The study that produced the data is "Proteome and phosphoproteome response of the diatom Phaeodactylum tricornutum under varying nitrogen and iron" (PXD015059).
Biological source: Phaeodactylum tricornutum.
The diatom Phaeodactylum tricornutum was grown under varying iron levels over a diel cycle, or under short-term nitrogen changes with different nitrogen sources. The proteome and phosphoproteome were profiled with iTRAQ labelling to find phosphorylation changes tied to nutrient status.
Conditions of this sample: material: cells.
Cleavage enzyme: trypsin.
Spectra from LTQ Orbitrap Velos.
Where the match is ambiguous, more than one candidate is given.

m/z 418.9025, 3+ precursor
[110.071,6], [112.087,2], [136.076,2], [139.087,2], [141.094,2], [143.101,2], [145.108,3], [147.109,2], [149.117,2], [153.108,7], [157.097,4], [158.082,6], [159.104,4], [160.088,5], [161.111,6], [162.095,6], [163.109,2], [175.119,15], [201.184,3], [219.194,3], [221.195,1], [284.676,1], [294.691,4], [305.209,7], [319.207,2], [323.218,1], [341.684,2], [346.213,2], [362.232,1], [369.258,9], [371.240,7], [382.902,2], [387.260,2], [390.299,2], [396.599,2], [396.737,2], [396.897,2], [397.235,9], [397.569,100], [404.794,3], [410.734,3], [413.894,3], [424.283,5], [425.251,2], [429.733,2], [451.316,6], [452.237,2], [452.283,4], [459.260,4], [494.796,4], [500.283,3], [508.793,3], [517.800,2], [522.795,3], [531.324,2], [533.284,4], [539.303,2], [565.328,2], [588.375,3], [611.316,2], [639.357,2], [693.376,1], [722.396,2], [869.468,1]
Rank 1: [iTRAQ8plex]-FM[Oxidation]REPVR
P(correct): 0.90
Chemical formula: C48[13C]7H91N16[15N]O14S | Calculated mass: 1253.6857 Da | Precursor error: -0.0 ppm | Bond coverage: 4 of 6 | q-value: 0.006 | Protein: RNA helicase (PTTT1_LOCUS44432, A0A8J9X627) | Location: 146-152 | Organism: Phaeodactylum tricornutum | Measured neutral mass: 1253.686 Da | Order not shown by the fragments: M2-R3, P5-V6
Peak annotations:
[110.071,6] <unknown>, [112.087,2] <immonium R-NH3>, [136.076,2] <unknown>, [139.087,2] <unknown>, [141.094,2] <unknown>, [143.101,2] <unknown>, [145.108,3] <unknown>, [147.109,2] <unknown>, [149.117,2] <unknown>, [153.108,7] <unknown>, [157.097,4] <unknown>, [158.082,6] <unknown>, [159.104,4] <unknown>, [160.088,5] <unknown>, [161.111,6] <unknown>, [162.095,6] <unknown>, [163.109,2] <unknown>, [175.119,15] <y1>, [201.184,3] <unknown>, [219.194,3] <unknown>, [221.195,1] <unknown>, [284.676,1] <unknown>, [294.691,4] <unknown>, [305.209,7] <unknown>, [319.207,2] <unknown>, [323.218,1] <unknown>, [341.684,2] <unknown>, [346.213,2] <unknown>, [362.232,1] <unknown>, [369.258,9] <unknown>, [371.240,7] <y3>, [382.902,2] <unknown>, [387.260,2] <unknown>, [390.299,2] <unknown>, [396.599,2] <unknown>, [396.737,2] <unknown>, [396.897,2] <unknown>, [397.235,9] <unknown>, [397.569,100] <precursor-CH4SO³⁺>, [404.794,3] <unknown>, [410.734,3] <unknown>, [413.894,3] <unknown>, [424.283,5] <a1>, [425.251,2] <unknown>, [429.733,2] <unknown>, [451.316,6] <unknown>, [452.237,2] <unknown>, [452.283,4] <b1>, [459.260,4] <unknown>, [494.796,4] <unknown>, [500.283,3] <y4>, [508.793,3] <unknown>, [517.800,2] <unknown>, [522.795,3] <unknown>, [531.324,2] <unknown>, [533.284,4] <unknown>, [539.303,2] <unknown>, [565.328,2] <unknown>, [588.375,3] <unknown>, [611.316,2] <unknown>, [639.357,2] <y5-NH3>, [693.376,1] <unknown>, [722.396,2] <unknown>, [869.468,1] <unknown>